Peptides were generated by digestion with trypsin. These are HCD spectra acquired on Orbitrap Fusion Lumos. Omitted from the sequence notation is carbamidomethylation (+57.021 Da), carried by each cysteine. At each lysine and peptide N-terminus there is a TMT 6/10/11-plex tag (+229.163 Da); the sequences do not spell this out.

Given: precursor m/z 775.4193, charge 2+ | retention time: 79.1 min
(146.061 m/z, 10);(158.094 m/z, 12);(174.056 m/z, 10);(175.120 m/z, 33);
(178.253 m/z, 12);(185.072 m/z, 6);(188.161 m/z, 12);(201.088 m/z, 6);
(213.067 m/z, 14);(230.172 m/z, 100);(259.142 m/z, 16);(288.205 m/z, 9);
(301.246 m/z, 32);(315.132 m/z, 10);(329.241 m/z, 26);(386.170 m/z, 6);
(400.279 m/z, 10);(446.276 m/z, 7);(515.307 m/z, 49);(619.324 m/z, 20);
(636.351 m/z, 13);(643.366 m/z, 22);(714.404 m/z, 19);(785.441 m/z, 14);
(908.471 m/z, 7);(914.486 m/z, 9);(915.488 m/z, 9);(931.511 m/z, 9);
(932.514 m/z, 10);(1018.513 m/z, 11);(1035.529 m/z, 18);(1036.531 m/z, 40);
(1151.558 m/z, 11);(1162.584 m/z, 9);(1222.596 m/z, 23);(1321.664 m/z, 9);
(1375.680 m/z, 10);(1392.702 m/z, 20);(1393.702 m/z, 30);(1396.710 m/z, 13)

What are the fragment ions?
158.094 y1-NH3, 175.120 y1, 201.088 int AE, 230.172 whole tag, 259.142 y2-NH3, 301.246 a1, 315.132 int ADQ, 329.241 b1, 386.170 int ADQA, 400.279 b2, 446.276 y4, 515.307 b3, 619.324 y5-NH3, 636.351 y5, 643.366 b4, 714.404 b5, 785.441 b6, 914.486 b7, 915.488 b7 M+1, 1035.529 y9

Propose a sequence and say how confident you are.
1. VADQAAEW[Trp->Kynurenin]GITR (confidence 0.90)

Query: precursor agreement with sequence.
Error +9.1 ppm vs. calculated m/z 775.4122.

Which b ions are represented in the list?
b1, b2, b3, b4, b5, b6 and b7.

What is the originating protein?
Precorrin-8X methylmutase CbiC/CobH (Dhaf_1303, B8G241), residues 103 to 114.

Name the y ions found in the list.
y1, y4, y5 and y9.